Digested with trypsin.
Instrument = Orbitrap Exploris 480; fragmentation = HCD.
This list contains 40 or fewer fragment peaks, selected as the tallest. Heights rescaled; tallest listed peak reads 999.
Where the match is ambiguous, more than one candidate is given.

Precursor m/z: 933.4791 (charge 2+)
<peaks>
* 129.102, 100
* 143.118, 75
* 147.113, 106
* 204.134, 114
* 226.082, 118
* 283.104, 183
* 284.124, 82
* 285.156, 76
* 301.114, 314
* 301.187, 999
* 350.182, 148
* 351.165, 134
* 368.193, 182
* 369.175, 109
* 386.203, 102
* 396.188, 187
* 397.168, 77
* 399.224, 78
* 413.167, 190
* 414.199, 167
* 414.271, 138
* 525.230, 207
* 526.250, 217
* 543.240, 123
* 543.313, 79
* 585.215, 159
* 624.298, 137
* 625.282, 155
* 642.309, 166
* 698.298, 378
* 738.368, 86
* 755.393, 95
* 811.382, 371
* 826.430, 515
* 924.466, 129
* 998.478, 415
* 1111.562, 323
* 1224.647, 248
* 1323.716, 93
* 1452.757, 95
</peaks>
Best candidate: ENGIEVIIGDPADEIPGK (prob. 0.99)
Modified residues: none | Monoisotopic mass: 1864.9418 Da | Precursor error: +1.0 ppm | Bond coverage: 12 of 17 | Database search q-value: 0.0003 | Precursor neutral mass: 1864.944 Da
Peak assignments: 147.113 = y1, 204.134 = y2, 301.187 = y3, 414.271 = y4, 543.313 = y5, 826.430 = y8, 998.478 = y10, 1111.562 = y11, 1224.647 = y12, 1323.716 = y13, 1452.757 = y14, 301.114 = b3, 414.199 = b4, 543.240 = b5, 642.309 = b6, 755.393 = b7, 129.102 = y1-H2O, 226.082 = b2-H2O, 283.104 = b3-H2O, 396.188 = b4-H2O, 397.168 = b4-NH3, 525.230 = b5-H2O, 624.298 = b6-H2O, 625.282 = b6-NH3, 738.368 = b7-NH3, 386.203 = a4, 924.466 = precursor-H2O 2+, 284.124 = internal DPA, 285.156 = internal NGI, 399.224 = internal GIEV, 413.167 = internal PADE, 526.250 = internal PADEI